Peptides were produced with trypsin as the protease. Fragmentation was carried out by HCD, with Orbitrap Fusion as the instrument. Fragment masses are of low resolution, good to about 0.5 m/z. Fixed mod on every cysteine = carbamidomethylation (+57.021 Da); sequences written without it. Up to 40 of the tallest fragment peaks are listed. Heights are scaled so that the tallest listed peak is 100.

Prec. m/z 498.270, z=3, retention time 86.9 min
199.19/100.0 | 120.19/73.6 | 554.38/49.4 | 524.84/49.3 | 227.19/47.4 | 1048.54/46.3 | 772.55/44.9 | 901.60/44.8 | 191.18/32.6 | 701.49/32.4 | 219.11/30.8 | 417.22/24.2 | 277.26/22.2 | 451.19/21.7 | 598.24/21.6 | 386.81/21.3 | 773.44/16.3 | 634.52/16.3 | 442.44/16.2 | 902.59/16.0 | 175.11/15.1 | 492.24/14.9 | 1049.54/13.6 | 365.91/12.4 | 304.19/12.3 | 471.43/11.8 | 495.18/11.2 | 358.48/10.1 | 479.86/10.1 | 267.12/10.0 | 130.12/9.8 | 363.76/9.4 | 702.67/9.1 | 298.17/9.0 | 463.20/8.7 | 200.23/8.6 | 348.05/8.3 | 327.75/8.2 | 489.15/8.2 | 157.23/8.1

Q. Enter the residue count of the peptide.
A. It contains 12 residues.

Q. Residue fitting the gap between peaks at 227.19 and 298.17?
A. The gap comes to 70.98. The residue that fits is alanine (A), residue mass 71.04.

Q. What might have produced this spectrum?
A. LLAFFEAFHIER (0.99)

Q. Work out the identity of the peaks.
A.
120.19 → imm F
175.11 → y1
199.19 → a2
227.19 → b2
298.17 → b3
304.19 → y2
386.81 → y6++
417.22 → y3
442.44 → y7-H2O++
451.19 → y7++
524.84 → y8++
554.38 → y4
598.24 → y9++
701.49 → y5
702.67 → y5 M+1
772.55 → y6
773.44 → y6 M+1
901.60 → y7
902.59 → y7 M+1
1048.54 → y8
1049.54 → y8 M+1

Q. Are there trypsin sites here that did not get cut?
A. No.